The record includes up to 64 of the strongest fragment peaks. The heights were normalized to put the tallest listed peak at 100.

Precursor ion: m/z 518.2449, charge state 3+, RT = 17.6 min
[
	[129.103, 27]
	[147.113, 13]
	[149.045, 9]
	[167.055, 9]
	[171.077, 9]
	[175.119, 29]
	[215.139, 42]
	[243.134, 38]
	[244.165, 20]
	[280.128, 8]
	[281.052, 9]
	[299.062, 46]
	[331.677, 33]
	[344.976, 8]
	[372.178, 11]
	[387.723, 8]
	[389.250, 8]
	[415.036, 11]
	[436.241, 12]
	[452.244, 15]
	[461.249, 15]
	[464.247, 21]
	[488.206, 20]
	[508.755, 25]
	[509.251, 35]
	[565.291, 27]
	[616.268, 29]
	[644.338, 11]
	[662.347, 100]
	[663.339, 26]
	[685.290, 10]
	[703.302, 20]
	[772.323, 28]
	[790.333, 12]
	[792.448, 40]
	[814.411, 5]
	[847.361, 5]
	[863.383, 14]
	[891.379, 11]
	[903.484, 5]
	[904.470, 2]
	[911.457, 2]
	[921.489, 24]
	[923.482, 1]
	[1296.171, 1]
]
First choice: RDSEAGSSTPTTSTR
Assignment confidence: 0.99
Molecular formula: C59H101N21O28; Precursor error: +0.2 ppm; Cleavages seen: 9 of 14; Protein: SWI/SNF-related matrix-associated actin-dependent regulator of chromatin subfamily A member 4 (Smarca4, Q3TKT4); Protein's organism: Mus musculus; Precursor neutral mass: 1551.713 Da
Annotated peaks:
[
	[129.103, 27] ?
	[147.113, 13] ?
	[149.045, 9] ?
	[167.055, 9] ?
	[171.077, 9] ?
	[175.119, 29] y1
	[215.139, 42] ?
	[243.134, 38] ?
	[244.165, 20] ?
	[280.128, 8] b5²⁺
	[281.052, 9] ?
	[299.062, 46] ?
	[331.677, 33] y6²⁺
	[344.976, 8] ?
	[372.178, 11] ?
	[387.723, 8] ?
	[389.250, 8] ?
	[415.036, 11] ?
	[436.241, 12] ?
	[452.244, 15] ?
	[461.249, 15] ?
	[464.247, 21] y4
	[488.206, 20] b4
	[508.755, 25] ?
	[509.251, 35] ?
	[565.291, 27] y5
	[616.268, 29] b6
	[644.338, 11] y6-H2O
	[662.347, 100] y6
	[663.339, 26] ?
	[685.290, 10] b7-H2O
	[703.302, 20] b7
	[772.323, 28] b8-H2O
	[790.333, 12] b8
	[792.448, 40] ?
	[814.411, 5] ?
	[847.361, 5] ?
	[863.383, 14] a9
	[891.379, 11] b9
	[903.484, 5] ?
	[904.470, 2] ?
	[911.457, 2] ?
	[921.489, 24] ?
	[923.482, 1] ?
	[1296.171, 1] ?
]
Apparently also in the isolation window: IEEVKSTTK [z=2] - y1 147.113, b2 243.134, b3 372.178, y4 436.241, y7 792.448, y8 921.489

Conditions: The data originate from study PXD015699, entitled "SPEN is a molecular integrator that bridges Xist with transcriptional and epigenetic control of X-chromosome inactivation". The sample was obtained from Mus musculus. Sample conditions: material: nuclear extract; extract: GFP-trap immunoprecipitate. The peptides come from proteins digested with trypsin. Tandem mass spectra were obtained on Q Exactive HF-X by means of HCD fragmentation.